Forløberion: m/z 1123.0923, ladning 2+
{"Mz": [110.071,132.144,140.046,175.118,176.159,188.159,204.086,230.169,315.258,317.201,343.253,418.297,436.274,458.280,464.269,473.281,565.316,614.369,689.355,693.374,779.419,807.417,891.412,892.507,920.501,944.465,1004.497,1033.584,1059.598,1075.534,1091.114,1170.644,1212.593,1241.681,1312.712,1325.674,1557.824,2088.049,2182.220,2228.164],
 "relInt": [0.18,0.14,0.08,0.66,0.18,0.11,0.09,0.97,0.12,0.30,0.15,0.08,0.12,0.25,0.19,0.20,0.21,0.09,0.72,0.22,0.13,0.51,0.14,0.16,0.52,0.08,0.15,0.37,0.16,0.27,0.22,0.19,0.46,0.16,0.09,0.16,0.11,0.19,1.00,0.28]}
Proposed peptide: (tmt)-SFTQNLIHALSDSENAIR (99%)
Molecular formula: C94[13C]4H158N27[15N]O32 | Calculated monoisotopic mass: 2244.1701 Da | Error: -0.0 ppm | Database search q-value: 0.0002 | Source protein: Collagen alpha-3(VI) chain (NEMVEDRAFT_v1g213152, A7SJB7) | Position in protein: 403-420 | Measured neutral mass: 2244.170 Da | Order not shown by the fragments: S11-D12, S13-E14, N15-I17
Ions assigned: 110.071 -> Imm-H; 175.118 -> y1; 230.169 -> intact tag; 317.201 -> b1; 436.274 -> a2; 464.269 -> b2; 473.281 -> y4; 565.316 -> b3; 689.355 -> y6; 693.374 -> b4; 779.419 -> a5; 807.417 -> b5; 891.412 -> y8; 892.507 -> a6; 920.501 -> b6; 1004.497 -> y9; 1033.584 -> b7; 1075.534 -> y10; 1170.644 -> b8; 1212.593 -> y11; 1241.681 -> b9; 1325.674 -> y12

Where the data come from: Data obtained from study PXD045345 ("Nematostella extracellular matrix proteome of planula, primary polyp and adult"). The sample comes from Nematostella vectensis. The digest was prepared with trypsin. What were the spectra measured on? Q Exactive.